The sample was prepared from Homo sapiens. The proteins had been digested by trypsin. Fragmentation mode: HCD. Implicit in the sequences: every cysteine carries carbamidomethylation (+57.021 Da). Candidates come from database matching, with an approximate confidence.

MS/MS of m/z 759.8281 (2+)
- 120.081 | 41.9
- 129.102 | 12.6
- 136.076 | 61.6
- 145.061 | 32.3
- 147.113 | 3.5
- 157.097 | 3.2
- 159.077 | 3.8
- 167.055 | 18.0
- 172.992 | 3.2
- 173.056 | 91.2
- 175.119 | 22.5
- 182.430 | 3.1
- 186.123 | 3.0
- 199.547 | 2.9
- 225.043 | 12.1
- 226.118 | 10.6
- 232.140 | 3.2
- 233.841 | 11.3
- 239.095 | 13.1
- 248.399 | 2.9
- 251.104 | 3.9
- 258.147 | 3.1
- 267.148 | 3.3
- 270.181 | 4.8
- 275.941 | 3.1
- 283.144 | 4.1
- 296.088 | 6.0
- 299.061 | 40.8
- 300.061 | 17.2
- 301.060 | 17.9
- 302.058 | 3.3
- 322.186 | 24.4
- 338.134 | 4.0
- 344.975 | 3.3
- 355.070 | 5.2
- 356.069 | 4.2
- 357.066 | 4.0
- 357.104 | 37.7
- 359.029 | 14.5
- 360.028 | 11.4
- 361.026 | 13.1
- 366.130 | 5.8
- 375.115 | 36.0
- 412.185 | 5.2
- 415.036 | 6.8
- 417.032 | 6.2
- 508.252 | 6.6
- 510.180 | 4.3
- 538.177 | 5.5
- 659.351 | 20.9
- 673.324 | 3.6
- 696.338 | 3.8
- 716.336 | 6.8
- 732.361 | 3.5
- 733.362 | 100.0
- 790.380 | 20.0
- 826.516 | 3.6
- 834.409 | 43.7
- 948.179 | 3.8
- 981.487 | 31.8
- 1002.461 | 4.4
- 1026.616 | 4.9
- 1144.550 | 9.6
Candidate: (carb)-ESDYFTPQGEFR
Certainty: 99%
Mass error: -0.4 ppm
From protein: Dolichyl-diphosphooligosaccharide--protein glycosyltransferase subunit STT3B (STT3B, Q8TCJ2)
Residues: 692-703
Neutral mass: 1517.642 Da
Peaks accounted for:
120.081: imm F
136.076: imm Y
145.061: a1
173.056: b1
175.119: y1
226.118: internal-PQ
322.186: y2
357.104: b3-H2O
366.130: internal-SDY
375.115: b3
412.185: internal-YFT
508.252: y4
510.180: a4
538.177: b4
716.336: y6-NH3
733.362: y6
834.409: y7
981.487: y8
1144.550: y9